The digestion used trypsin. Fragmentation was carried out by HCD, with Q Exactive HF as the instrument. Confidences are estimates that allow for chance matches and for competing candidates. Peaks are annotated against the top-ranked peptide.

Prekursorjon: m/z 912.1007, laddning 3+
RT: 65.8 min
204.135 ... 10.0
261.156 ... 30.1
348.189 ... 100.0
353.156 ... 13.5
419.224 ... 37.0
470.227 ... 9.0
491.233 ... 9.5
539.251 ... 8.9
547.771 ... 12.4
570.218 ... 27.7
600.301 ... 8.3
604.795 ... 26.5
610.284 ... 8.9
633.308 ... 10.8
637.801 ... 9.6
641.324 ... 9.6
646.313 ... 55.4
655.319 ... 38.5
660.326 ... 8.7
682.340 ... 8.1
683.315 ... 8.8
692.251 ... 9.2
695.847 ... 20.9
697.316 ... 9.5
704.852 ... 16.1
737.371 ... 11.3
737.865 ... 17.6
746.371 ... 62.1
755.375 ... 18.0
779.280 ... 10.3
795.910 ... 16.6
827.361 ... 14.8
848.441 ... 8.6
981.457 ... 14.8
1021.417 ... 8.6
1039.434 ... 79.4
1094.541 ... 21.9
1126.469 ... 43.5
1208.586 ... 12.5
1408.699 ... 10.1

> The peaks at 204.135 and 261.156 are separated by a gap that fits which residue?
A difference of 57.021 is observed; it matches glycine (G), residue mass 57.021.

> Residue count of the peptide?
27 residues long.

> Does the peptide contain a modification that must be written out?
Yes. The peptide carries the following: trioxidation on C22.

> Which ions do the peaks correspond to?
y2 +GK (204.14), y3 +G (261.16), y4 +S (348.19), y5 +A (419.22), y6 +C[Trioxidation] (570.22), y7 +L (683.32), y9 +GS (827.36), y11 +PD (1039.43), y12 +S (1126.47), b3 +TNH (353.16), b6 +IGH (660.33), b9 +TGY (981.46), b9^2 (491.23), b10 +L (1094.54), b10^2 (547.77), b11 +N (1208.59), b11^2 (604.80), b12^2 +T (655.32), b13 +V (1408.70), b13^2 (704.85), b14^2 +T (755.38), b16^2 +VS (848.44), y11-18 (1021.42), b10-17^2 (539.25), b12-18^2 (646.31), b13-18^2 (695.85), b14-18^2 (746.37), b15-18^2 (795.91), PDGSL internal (470.23)

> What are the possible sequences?
TNHIGHTGYLNTVTVSPDGSLC[Trioxidation]ASGGK
Estimated confidence: 90%

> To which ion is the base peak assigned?
You are looking at y4 at m/z 348.189, which corresponds to the last 4 residues (SGGK), charge 1+.

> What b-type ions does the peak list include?
b3, b6, b9, b10, b11, b12, b13, b14 and b16.

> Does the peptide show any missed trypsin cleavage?
No missed sites.